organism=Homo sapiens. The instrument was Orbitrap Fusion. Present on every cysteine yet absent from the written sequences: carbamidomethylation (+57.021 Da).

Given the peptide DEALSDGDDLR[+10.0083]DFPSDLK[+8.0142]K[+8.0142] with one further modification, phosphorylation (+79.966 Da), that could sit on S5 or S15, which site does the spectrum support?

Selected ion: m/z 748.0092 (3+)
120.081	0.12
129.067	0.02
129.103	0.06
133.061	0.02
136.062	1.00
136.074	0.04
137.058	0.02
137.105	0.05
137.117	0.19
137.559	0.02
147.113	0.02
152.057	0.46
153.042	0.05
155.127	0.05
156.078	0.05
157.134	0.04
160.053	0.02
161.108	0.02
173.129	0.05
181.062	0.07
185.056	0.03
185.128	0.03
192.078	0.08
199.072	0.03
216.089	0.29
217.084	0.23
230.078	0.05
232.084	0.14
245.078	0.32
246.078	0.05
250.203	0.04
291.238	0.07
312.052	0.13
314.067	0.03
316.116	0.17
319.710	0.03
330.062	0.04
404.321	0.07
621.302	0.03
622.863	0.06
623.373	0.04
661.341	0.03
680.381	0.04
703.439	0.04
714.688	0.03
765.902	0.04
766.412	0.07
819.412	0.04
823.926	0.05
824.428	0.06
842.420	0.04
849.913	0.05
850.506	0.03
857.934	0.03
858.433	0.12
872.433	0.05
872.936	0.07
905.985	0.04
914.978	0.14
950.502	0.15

The position is S5, as in DEALS[+79.9663]DGDDLR[+10.0083]DFPSDLK[+8.0142]K[+8.0142]. The ions y10^2 at 622.863, y13^2 at 766.412 and y14^2 at 823.926 fit S5 and not S15.

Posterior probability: 99%
Matched peaks: imm F (120.081), y1-H2O (137.117), y1 (155.127), a2 (217.084), b2 (245.078), b2 13C (246.078), y2 (291.238), b3 (316.116), y3 (404.321), y10^2 (622.863), y10^2 13C (623.373), y11^2 (680.381), y6 (703.439), y13^2 (766.412), y14^2 (823.926), y14^2 13C (824.428), y7 (850.506), y15-H3PO4^2 (858.433), y16-H3PO4^2 (914.978), y17-H3PO4^2 (950.502)